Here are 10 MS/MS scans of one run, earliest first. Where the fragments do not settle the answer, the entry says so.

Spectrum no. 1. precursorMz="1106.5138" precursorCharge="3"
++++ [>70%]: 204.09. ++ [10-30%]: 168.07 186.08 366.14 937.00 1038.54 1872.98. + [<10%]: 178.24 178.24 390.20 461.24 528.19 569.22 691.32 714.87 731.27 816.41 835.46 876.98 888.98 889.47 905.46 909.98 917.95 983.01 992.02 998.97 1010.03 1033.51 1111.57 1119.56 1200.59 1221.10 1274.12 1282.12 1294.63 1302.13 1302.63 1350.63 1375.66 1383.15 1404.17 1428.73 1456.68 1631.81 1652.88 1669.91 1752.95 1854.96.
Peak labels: 390.20 = y3, 461.24 = y4, 691.32 = y6, 905.46 = y8, 1033.51 = y9, 1428.73 = y13, 714.87 = y13 2+, 168.07 = HexNAc-2H2O, 186.08 = HexNAc-H2O, 204.09 = HexNAc, 366.14 = HexHexNAc, 528.19 = Hex2HexNAc, 835.46 = Y0 2+, 937.00 = Y1 2+, 1010.03 = Y1+Fuc 2+, 1038.54 = Y2 2+, 1111.57 = Y2+Fuc 2+, 1119.56 = Y3 2+, 1200.59 = Y4 2+, 1669.91 = Y0, 1872.98 = Y1
Match: KIPAIN(+1647.61)QTITEANEK
Chance of being right: 90%
Other candidates: none in contention
Calculated mass: 3316.5179 Da
Backbone bonds with an ion: 6 of 14

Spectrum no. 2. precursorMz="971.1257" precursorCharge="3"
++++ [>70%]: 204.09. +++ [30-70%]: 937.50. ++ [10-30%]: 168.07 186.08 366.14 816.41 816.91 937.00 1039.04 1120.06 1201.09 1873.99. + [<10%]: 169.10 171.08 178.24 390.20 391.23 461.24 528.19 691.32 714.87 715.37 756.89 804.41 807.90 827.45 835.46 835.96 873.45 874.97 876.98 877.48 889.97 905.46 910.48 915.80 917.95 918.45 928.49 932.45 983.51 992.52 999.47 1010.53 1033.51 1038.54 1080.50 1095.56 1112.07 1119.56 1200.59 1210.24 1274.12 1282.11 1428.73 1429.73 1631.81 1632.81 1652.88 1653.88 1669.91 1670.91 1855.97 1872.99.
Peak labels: 390.20 = y3, 461.24 = y4, 691.32 = y6, 804.41 = y7, 905.46 = y8, 1033.51 = y9, 1428.73 = y13, 714.87 = y13 2+, 168.07 = HexNAc-2H2O, 186.08 = HexNAc-H2O, 204.09 = HexNAc, 366.14 = HexHexNAc, 528.19 = Hex2HexNAc, 835.46 = Y0 2+, 937.00 = Y1 2+, 1038.54 = Y2 2+, 1119.56 = Y3 2+, 1200.59 = Y4 2+, 1669.91 = Y0, 1872.99 = Y1, 169.10 = internal PA, 715.37 = y13 2+ isotope, 835.96 = Y0 2+ isotope, 1429.73 = y13 isotope, 1873.99 = Y1 isotope
Match: KIPAINQTITEANEK plus an N-glycan near 1241 Da; its composition is open
Chance of being right: 90%
Other candidates: none in contention

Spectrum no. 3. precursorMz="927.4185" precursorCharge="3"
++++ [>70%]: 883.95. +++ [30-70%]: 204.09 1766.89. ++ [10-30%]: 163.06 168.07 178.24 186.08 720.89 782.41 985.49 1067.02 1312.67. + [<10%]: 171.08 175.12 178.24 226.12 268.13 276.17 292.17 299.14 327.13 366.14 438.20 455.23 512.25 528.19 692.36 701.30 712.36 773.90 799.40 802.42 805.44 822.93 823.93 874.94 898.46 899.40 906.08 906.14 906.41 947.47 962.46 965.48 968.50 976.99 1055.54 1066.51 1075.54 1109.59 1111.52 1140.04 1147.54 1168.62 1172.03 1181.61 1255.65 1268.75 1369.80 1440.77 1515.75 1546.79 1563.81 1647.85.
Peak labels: 175.12 = y1, 276.17 = y2, 1109.59 = y10, 327.13 = b2, 455.23 = b3, 512.25 = b4, 712.36 = b6, 799.40 = b7, 962.46 = b8, 1075.54 = b9, 438.20 = b3-NH3, 299.14 = a2, 168.07 = HexNAc-2H2O, 186.08 = HexNAc-H2O, 204.09 = HexNAc, 366.14 = HexHexNAc, 528.19 = Hex2HexNAc, 782.41 = Y0 2+, 883.95 = Y1 2+, 985.49 = Y2 2+, 1066.51 = Y3 2+, 1147.54 = Y4 2+, 1563.81 = Y0, 1766.89 = Y1, 292.17 = internal YK, 1067.02 = Y3 2+ isotope
Match: YYKGSLSYLN(+1216.42)VTR
Chance of being right: 90%
Other candidates: none in contention
Calculated mass: 2779.2322 Da
Backbone bonds with an ion: 9 of 12

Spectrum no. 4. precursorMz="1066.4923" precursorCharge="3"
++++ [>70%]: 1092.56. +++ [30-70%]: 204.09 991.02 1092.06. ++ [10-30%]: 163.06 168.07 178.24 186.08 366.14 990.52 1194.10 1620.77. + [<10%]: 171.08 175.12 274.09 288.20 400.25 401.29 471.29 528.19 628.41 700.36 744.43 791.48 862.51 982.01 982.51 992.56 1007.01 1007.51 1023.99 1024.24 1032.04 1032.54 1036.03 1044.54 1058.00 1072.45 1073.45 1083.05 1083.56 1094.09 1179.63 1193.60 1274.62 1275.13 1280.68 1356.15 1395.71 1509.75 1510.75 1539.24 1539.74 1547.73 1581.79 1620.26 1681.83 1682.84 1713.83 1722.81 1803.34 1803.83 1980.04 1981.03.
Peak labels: 175.12 = y1, 288.20 = y2, 401.29 = y3, 628.41 = y5, 791.48 = y6, 862.51 = y7, 1179.63 = y10, 1280.68 = y11, 1395.71 = y12, 1509.75 = y13, 1681.83 = y15, 400.25 = b4, 471.29 = b5, 700.36 = b7, 168.07 = HexNAc-2H2O, 186.08 = HexNAc-H2O, 204.09 = HexNAc, 366.14 = HexHexNAc, 528.19 = Hex2HexNAc, 990.52 = Y0 2+, 1092.06 = Y1 2+, 1193.60 = Y2 2+, 1274.62 = Y3 2+, 1980.04 = Y0, 991.02 = Y0 2+ isotope, 1194.10 = Y2 2+ isotope, 1510.75 = y13 isotope, 1682.84 = y15 isotope, 1981.03 = Y0 isotope
Match: VAKTANDTSTEAYNLLLR carrying about 1216 Da of N-glycan of unsettled composition, taking the precursor as the M+1 isotope peak
Chance of being right: 90%
Other candidates: none in contention

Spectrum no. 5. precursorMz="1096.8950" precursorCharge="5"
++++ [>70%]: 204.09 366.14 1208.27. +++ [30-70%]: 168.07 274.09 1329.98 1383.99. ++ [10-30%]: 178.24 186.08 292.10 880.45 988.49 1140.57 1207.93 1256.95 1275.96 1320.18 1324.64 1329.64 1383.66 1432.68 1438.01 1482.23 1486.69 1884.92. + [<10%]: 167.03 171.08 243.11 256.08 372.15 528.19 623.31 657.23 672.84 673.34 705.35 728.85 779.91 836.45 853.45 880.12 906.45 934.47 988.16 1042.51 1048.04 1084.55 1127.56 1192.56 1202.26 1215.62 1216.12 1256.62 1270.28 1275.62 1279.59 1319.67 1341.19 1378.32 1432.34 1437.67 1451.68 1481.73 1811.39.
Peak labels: 623.31 = y11 2+, 672.84 = y12 2+, 779.91 = y14 2+, 836.45 = y15 2+, 243.11 = b2, 372.15 = b3, 1192.56 = b10, 1279.59 = b11, 1482.23 = b28-NH3 2+, 168.07 = HexNAc-2H2O, 186.08 = HexNAc-H2O, 204.09 = HexNAc, 274.09 = NeuAc-H2O, 292.10 = NeuAc, 366.14 = HexHexNAc, 528.19 = Hex2HexNAc, 657.23 = HexHexNAcNeuAc, 1207.93 = Y1 3+, 1256.62 = Y1+Fuc 3+, 1275.62 = Y2 3+, 1329.64 = Y3 3+, 1383.66 = Y4 3+, 1437.67 = Y5 3+, 1811.39 = Y1 2+, 673.34 = y12 2+ isotope, 1208.27 = Y1 3+ isotope, 1256.95 = Y1+Fuc 3+ isotope, 1275.96 = Y2 3+ isotope, 1329.98 = Y3 3+ isotope, 1383.99 = Y4 3+ isotope, 1438.01 = Y5 3+ isotope
Match: NQELEDNVHISPN(+2059.73)GSIITIVGTRPSNHGTYR isolated at M+2
Chance of being right: 90%
Other candidates: none in contention
Calculated mass: 5477.4375 Da
Backbone bonds with an ion: 8 of 30

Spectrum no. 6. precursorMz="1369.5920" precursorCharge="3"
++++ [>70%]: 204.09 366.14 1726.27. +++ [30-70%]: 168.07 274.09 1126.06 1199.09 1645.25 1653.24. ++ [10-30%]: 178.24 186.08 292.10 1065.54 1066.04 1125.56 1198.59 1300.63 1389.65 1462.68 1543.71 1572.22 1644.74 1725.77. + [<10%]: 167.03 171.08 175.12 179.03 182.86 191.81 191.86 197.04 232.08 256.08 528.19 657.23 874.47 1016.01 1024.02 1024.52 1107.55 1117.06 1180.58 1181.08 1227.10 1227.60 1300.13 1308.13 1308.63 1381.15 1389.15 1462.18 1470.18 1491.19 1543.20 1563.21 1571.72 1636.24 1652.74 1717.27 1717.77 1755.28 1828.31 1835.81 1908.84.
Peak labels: nothing assigned
Match: unassigned

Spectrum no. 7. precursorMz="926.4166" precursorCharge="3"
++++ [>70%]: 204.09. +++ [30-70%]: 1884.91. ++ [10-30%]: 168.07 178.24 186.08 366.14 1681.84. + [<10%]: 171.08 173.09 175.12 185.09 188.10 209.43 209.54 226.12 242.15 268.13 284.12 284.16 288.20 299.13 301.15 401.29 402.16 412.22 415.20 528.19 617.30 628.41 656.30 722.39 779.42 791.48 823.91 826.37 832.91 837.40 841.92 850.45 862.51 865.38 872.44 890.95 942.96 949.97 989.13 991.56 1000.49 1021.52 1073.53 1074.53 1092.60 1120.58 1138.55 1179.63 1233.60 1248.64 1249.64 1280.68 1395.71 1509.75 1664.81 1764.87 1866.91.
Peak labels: 175.12 = y1, 288.20 = y2, 401.29 = y3, 628.41 = y5, 791.48 = y6, 862.51 = y7, 991.56 = y8, 1092.60 = y9, 1179.63 = y10, 1280.68 = y11, 1395.71 = y12, 1509.75 = y13, 173.09 = b2, 402.16 = b4, 168.07 = HexNAc-2H2O, 186.08 = HexNAc-H2O, 204.09 = HexNAc, 366.14 = HexHexNAc, 528.19 = Hex2HexNAc, 942.96 = Y1 2+, 1681.84 = Y0, 1884.91 = Y1
Match: TAN(+1095.40)DTSTEAYNLLLR
Chance of being right: 90%
Other candidates: none in contention
Calculated mass: 2776.2285 Da
Backbone bonds with an ion: 12 of 14

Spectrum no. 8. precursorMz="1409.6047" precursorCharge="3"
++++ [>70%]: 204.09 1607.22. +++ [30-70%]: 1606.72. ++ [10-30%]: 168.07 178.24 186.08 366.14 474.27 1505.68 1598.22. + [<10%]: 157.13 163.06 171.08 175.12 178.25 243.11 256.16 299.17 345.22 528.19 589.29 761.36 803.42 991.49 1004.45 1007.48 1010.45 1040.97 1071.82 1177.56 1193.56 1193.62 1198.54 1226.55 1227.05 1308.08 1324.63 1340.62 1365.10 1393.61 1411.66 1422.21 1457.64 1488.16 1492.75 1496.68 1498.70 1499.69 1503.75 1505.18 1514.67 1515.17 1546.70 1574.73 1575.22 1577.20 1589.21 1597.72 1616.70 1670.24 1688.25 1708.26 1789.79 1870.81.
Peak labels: 175.12 = y1, 345.22 = y3, 474.27 = y4, 589.29 = y5, 803.42 = y7, 1007.48 = y9, 1193.56 = y10, 1340.62 = y11, 1411.66 = y12, 1498.70 = y13, 299.17 = b3, 761.36 = b7, 1789.79 = y16-NH3, 157.13 = a2, 168.07 = HexNAc-2H2O, 186.08 = HexNAc-H2O, 204.09 = HexNAc, 366.14 = HexHexNAc, 528.19 = Hex2HexNAc, 1505.18 = Y0 2+, 1606.72 = Y1 2+, 1708.26 = Y2 2+, 243.11 = internal NQ, 1499.69 = y13 isotope, 1505.68 = Y0 2+ isotope, 1607.22 = Y1 2+ isotope
Match: AINQGNYGWQAGN(+1216.42)HSAFWGM(+15.99)TLDEGIR isolated at M+1
Chance of being right: 90%
Other candidates: none in contention
Calculated mass: 4224.7853 Da
Backbone bonds with an ion: 12 of 26

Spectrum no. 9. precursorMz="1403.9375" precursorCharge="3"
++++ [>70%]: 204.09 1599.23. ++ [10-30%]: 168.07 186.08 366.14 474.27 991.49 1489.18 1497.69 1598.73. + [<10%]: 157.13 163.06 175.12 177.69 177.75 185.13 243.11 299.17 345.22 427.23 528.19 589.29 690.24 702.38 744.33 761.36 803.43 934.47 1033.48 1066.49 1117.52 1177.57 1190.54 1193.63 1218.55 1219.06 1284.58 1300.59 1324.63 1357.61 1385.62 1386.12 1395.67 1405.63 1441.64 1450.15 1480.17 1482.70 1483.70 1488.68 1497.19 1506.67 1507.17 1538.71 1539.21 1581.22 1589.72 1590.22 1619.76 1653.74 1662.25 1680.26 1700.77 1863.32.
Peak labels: nothing assigned
Match: no reliable match

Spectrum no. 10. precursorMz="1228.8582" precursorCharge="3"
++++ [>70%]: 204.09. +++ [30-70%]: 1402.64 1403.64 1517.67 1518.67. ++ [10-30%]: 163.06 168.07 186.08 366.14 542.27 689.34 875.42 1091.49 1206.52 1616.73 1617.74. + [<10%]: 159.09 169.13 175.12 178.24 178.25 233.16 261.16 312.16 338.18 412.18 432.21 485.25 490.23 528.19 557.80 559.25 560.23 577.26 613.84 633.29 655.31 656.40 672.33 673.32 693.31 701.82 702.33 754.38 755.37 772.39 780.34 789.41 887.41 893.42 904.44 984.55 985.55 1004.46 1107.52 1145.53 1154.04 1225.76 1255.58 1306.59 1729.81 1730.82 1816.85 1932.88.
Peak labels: nothing assigned
Match: unidentified

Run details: Organism: Homo sapiens. The study asks whether post-translational modifications of soluble and aggregated tau distinguish Alzheimer's disease, 4R-tauopathies and 3R-tauopathies. Post mortem cortex from Alzheimer's disease, corticobasal degeneration, Pick's disease, frontotemporal lobar degeneration and non-demented control donors was split into sarkosyl-soluble and sarkosyl-insoluble fractions. These were analysed by untargeted and targeted LC-MS/MS. Digest: trypsin. Spectra were recorded on Orbitrap Fusion Lumos using HCD fragmentation.